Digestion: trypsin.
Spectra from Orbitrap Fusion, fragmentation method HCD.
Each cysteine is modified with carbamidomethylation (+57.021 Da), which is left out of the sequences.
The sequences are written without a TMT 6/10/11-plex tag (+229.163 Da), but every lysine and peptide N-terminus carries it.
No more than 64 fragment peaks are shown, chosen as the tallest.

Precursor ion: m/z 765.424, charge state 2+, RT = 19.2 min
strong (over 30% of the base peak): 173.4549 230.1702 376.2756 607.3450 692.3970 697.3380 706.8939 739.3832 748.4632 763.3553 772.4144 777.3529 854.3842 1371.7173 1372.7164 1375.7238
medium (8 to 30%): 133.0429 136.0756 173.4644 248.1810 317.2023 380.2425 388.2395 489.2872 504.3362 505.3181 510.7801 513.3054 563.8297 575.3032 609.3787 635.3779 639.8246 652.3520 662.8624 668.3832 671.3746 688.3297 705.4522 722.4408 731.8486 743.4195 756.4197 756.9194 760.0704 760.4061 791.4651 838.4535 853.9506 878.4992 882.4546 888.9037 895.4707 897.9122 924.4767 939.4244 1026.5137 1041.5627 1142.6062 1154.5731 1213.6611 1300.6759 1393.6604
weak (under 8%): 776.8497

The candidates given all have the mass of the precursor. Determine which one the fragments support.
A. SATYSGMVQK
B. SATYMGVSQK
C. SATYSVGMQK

The answer is SATYSVGMQK, option C. b and y ion matches: 14 for A, 12 for B and 17 for C.

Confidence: secure
Fragment annotation: 376.28 = y1, 504.34 = y2, 635.38 = y3, 692.40 = y4, 791.47 = y5, 878.50 = y6, 1041.56 = y7, 1142.61 = y8, 317.20 = b1, 388.24 = b2, 489.29 = b3, 652.35 = b4, 739.38 = b5, 838.45 = b6, 895.47 = b7, 1026.51 = b8, 1154.57 = b9, 756.42 = prec-H2O++, 136.08 = immonium Y, 230.17 = tag ion, 756.92 = prec-H2O++ isotope